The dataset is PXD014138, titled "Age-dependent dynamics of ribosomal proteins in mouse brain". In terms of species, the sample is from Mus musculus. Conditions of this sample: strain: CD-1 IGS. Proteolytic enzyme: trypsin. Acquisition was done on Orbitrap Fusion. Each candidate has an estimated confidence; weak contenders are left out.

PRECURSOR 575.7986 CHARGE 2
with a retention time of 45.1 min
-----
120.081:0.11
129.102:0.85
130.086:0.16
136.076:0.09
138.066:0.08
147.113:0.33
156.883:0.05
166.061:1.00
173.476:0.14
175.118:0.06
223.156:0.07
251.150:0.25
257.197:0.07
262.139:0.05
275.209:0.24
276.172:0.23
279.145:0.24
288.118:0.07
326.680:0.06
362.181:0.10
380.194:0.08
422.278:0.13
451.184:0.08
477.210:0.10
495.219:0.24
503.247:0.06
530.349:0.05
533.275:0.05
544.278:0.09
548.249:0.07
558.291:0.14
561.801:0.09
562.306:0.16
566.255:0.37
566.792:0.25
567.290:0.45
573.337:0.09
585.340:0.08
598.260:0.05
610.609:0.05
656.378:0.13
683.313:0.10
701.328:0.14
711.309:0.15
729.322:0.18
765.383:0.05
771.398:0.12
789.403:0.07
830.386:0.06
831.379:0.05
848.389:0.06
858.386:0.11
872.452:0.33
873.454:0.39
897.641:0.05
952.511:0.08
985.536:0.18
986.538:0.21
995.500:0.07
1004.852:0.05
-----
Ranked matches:
- [+27.9949]-HLTDAYFKK - 0.90
Formula: C54H79N13O15 | Calculated mass: 1149.5819 Da | Error: +0.7 ppm | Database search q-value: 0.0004 | Taxon: Mus musculus
What each peak is:
y1+	147.113
y2+	275.209
y3+	422.278
y4+	585.340
y5+	656.378
y6+	771.398
y7+	872.452
y8+	985.536
b1+	166.061
b2+	279.145
b3+	380.194
b4+	495.219
b5+	566.255
b6+	729.322
y1-H2O+	129.102
y1-NH3+	130.086
y2-H2O+	257.197
b3-H2O+	362.181
b4-H2O+	477.210
b5-H2O+	548.249
b6-H2O+	711.309
b7-H2O+	858.386
a1+	138.066
a2+	251.150
a6+	701.328
precursor-H2O++	566.792
precursor-NH3++	567.290
internal-FK	276.172
internal-TDA	288.118
internal-TDAY	451.184
immonium F	120.081
immonium Y	136.076
y8+ isotope	986.538